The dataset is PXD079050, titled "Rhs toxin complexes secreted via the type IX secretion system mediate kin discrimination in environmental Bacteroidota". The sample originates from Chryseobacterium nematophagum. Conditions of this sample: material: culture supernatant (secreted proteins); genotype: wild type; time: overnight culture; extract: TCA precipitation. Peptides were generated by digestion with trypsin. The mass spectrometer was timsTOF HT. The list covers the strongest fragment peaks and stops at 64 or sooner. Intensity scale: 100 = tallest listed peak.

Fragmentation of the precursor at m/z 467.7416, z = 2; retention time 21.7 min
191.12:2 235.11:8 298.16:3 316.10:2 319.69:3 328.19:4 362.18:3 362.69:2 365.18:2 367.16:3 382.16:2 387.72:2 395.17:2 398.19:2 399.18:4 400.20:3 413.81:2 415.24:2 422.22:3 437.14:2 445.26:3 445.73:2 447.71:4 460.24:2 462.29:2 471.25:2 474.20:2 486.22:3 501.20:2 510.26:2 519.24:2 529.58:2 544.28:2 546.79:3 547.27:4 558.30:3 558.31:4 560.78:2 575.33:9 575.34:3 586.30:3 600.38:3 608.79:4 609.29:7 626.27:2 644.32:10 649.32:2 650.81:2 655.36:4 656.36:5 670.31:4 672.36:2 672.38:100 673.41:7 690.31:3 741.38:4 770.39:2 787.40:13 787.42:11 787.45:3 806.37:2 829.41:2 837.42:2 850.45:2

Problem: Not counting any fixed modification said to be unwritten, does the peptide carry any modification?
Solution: No modification to report.

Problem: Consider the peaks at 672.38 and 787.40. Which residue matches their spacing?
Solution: gap=115.02; residue=aspartate (D); residue mass=115.03

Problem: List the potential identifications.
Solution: FDPNWKK (confidence 0.95)

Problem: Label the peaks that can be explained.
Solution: y4 = 575.33, y5 = 672.38, y6 = 787.40, b4 = 474.20, y4-NH3 = 558.30, y5-NH3 = 655.36, y6-NH3 = 770.39, a2 = 235.11, PNW internal = 398.19